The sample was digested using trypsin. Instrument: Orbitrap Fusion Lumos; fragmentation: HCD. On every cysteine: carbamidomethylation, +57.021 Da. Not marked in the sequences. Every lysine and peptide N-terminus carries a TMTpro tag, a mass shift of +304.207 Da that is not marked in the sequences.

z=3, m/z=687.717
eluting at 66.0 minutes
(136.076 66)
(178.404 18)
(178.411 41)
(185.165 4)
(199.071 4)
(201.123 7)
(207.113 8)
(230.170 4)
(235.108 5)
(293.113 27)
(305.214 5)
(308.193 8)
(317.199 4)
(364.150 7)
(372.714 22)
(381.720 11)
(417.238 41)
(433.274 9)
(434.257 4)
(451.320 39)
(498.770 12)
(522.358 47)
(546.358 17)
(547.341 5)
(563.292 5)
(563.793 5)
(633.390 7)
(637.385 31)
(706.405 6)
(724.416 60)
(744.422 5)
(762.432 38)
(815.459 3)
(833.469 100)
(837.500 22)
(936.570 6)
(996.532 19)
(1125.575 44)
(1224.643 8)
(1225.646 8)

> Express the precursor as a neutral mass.
The m/z less the proton mass (1.00728), all multiplied by 3, is 2060.129 Da.

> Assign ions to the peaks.
136.08: Imm-Y; 305.21: intact tag; 433.27: b1; 451.32: y1; 546.36: b2; 633.39: b3; 706.41: y4-18; 724.42: y4; 744.42: b4-18; 762.43: b4; 837.50: y5; 1224.64: b8; 1225.65: b8+i

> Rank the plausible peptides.
QLSEYEGILDASK (prob. 95%)

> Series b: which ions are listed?
b1, b2, b3, b4 and b8.

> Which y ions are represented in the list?
y1, y4 and y5.

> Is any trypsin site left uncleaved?
It has none.